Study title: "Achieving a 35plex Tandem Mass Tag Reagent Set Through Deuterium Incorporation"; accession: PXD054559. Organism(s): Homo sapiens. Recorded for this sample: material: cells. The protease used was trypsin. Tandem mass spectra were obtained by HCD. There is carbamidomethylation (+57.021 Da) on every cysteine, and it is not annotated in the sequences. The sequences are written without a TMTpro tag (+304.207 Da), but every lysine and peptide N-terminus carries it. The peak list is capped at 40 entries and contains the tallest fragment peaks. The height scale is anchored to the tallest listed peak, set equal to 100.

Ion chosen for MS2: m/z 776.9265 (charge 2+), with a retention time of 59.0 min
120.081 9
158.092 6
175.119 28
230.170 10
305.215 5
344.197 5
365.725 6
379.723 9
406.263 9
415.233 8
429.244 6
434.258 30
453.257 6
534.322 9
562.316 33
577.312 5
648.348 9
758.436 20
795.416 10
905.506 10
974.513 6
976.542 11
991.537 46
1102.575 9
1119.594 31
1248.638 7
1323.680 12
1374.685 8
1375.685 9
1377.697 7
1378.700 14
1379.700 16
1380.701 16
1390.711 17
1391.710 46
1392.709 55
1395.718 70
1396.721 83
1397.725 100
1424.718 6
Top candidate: EQPVFAMTGLR (0.99)
Formula: C63[13C]7H114N16[15N]2O19S
Calculated monoisotopic mass: 1551.8404 Da
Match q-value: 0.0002
Organism: Homo sapiens
Observed mass: 1551.838 Da
Assigned peaks: 120.081 imm F, 158.092 y1-NH3, 175.119 y1, 305.215 whole tag, 344.197 int PVF, 406.263 a1, 415.233 int PVFA, 429.244 y4-NH3, 434.258 b1, 534.322 a2, 562.316 b2, 577.312 y5, 648.348 y6, 758.436 b4, 795.416 y7, 905.506 b5, 974.513 y9-NH3, 976.542 b6, 991.537 y9, 1102.575 y10-NH3, 1119.594 y10